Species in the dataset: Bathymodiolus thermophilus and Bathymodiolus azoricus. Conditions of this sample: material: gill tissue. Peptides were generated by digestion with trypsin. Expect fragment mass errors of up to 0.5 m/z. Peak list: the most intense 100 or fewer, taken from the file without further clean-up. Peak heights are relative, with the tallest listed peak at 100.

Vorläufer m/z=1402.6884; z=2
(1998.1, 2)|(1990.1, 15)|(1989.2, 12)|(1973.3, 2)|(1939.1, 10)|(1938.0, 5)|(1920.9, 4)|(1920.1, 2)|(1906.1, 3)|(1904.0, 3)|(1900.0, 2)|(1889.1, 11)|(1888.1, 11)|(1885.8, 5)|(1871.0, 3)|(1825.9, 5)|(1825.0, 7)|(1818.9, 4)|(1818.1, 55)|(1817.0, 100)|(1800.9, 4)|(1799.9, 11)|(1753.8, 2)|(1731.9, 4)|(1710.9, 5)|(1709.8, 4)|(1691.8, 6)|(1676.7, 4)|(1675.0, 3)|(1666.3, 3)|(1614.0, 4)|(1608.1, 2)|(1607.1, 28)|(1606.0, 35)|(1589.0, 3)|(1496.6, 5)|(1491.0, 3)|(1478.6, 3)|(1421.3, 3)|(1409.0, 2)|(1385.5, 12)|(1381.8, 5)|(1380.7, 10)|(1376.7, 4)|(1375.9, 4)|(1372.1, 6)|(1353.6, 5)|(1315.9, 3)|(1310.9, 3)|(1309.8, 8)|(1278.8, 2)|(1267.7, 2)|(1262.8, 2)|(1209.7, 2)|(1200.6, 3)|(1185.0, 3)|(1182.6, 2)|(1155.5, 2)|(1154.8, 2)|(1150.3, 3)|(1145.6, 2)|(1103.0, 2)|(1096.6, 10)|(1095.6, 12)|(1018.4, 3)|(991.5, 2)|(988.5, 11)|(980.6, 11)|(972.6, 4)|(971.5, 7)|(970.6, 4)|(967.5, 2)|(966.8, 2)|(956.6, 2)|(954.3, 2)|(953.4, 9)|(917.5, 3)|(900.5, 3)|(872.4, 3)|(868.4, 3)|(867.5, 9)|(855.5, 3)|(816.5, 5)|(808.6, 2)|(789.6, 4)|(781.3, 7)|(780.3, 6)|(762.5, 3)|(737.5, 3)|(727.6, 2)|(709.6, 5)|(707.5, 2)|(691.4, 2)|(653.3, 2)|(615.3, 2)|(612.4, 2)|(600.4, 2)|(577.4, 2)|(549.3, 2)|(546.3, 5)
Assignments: 546.3 -> y5, 867.5 -> y8, 980.6 -> y9, 1095.6 -> y10, 1309.8 -> y12, 1380.7 -> y13, 1606.0 -> y15, 1817.0 -> y17, 1888.1 -> y18, 1989.2 -> y19, 1150.3 -> y21++, 653.3 -> b5, 816.5 -> b6, 917.5 -> b7, 988.5 -> b8, 1709.8 -> b15, 1825.0 -> b16, 1938.0 -> b17, 691.4 -> y6-H2O, 762.5 -> y7-H2O, 1589.0 -> y15-NH3, 1799.9 -> y17-NH3, 1871.0 -> y18-NH3, 900.5 -> b7-NH3, 970.6 -> b8-H2O, 971.5 -> b8-NH3, 1182.6 -> b10-NH3, 1691.8 -> b15-H2O, 1920.1 -> b17-H2O, 1920.9 -> b17-NH3, 868.4 -> y8 isotope, 972.6 -> b8-NH3 isotope, 1096.6 -> y10 isotope, 1310.9 -> y12 isotope, 1381.8 -> y13 isotope, 1607.1 -> y15 isotope, 1710.9 -> b15 isotope, 1800.9 -> y17-NH3 isotope, 1818.1 -> y17 isotope, 1825.9 -> b16 isotope, 1889.1 -> y18 isotope, 1990.1 -> y19 isotope
Candidates: {"YVNEFYTAPNPQATIDLSAYNVTGR": "probable"}
Mods: none
Molecular formula: C126H186N32O41
Theoretical neutral mass: 2803.3453 Da
Error: +6.0 ppm
Bond coverage: 12 of 24